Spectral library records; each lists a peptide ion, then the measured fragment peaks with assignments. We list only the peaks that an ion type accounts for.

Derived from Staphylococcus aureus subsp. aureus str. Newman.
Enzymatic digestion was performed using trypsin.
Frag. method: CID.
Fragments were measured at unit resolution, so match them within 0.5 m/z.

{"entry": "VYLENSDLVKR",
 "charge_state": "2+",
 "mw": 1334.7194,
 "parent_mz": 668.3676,
 "data": {"235.10": [16, "a(2)"],"263.11": [16, "b(2)"],"303.23": [8, "y(2)"],"376.32": [6, "b(3)"],"402.34": [5, "y(3)"],"480.72": [8, "y(8)²⁺"],"505.36": [4, "b(4)"],"515.43": [23, "y(4)"],"516.50": [3, "y(4)+i"],"528.53": [8, "y(9)-H2O²⁺"],"537.50": [100, "y(9)²⁺"],"619.12": [61, "y(10)²⁺"],"630.55": [10, "y(5)"],"659.60": [53, "prec-H2O²⁺"],"717.52": [22, "y(6)"],"718.50": [8, "y(6)+i"],"813.61": [3, "y(7)-H2O"],"831.56": [43, "y(7)"],"832.57": [17, "y(7)+i"],"942.64": [5, "y(8)-H2O"],"960.62": [42, "y(8)"],"961.63": [21, "y(8)+i"],"1056.64": [6, "y(9)-NH3"],"1057.71": [3, "y(9)-NH3+i"],"1073.72": [42, "y(9)"],"1074.70": [20, "y(9)+i"]}}
Est. probability: 99%

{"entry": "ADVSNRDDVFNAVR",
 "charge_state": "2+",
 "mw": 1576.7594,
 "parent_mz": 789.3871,
 "data": {"606.43": [3, "y(5)"],"687.62": [13, "y(12)-H2O²⁺ or y(6)-H2O"],"696.59": [100, "y(12)²⁺"],"705.53": [17, "y(6)"],"706.53": [3, "y(6)+i"],"758.53": [4, "b(7)"],"759.62": [2, "b(7)+i"],"820.54": [7, "y(7)"],"821.56": [1, "y(7)+i"],"873.47": [12, "b(8)"],"874.58": [2, "b(8)+i"],"935.60": [4, "y(8)"],"972.59": [2, "b(9)"],"1403.80": [3, "b(13)"],"1404.83": [2, "b(13)+i"]}}
Est. probability: 99%